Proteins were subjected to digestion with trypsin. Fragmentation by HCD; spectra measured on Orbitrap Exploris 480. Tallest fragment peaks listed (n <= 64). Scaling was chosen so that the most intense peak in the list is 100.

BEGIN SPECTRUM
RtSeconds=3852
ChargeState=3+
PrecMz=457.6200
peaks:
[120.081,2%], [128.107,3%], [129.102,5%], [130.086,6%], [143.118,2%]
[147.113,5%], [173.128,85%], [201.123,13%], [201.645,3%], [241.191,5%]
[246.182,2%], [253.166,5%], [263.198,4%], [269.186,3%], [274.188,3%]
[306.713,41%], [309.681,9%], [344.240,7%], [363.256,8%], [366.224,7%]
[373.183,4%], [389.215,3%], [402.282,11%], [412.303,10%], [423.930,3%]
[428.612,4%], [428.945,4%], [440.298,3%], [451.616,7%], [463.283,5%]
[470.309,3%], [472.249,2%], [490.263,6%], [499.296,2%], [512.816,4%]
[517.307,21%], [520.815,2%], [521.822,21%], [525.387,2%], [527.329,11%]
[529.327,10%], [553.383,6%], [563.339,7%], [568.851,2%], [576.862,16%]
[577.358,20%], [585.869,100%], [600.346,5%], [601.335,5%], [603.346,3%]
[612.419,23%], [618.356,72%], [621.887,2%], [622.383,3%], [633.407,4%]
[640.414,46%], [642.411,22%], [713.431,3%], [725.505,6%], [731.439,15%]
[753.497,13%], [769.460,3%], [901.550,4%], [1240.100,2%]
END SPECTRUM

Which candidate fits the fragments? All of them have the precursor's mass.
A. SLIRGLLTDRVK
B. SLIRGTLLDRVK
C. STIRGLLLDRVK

A fits best. Matched b and y fragment ions: 19 for A, 13 for B and 7 for C.

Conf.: secure, 99%
Labelled peaks: 585.869 = y10++ | 173.128 = a2 | 618.356 = y5 | 640.414 = b6 | 612.419 = a6 | 642.411 = y11++ | 517.307 = y4 | 577.358 = y10-NH3++ | 576.862 = y10-H2O++ | 731.439 = y6 | 753.497 = b7 | 201.123 = b2 | 402.282 = y3 | 527.329 = b5 | 529.327 = y9++ | 309.681 = y5++ | 563.339 = b10++ | 366.224 = y6++ | 451.616 = p-H2O+++ | 725.505 = a7 | 130.086 = y1-NH3 | 600.346 = y5-H2O | 129.102 = y1-H2O | 147.113 = y1 | 601.335 = y5-NH3 | 428.945 = y11+++ 13C | 633.407 = y11-H2O++ | 901.550 = y8 | 373.183 = internal TDR | 428.612 = y11+++ | 201.645 = y3++ | 470.309 = b4 | 440.298 = internal LIRG | 713.431 = y6-H2O | 520.815 = y9-NH3++ | 472.249 = internal TDRV | 499.296 = y4-H2O | 246.182 = y2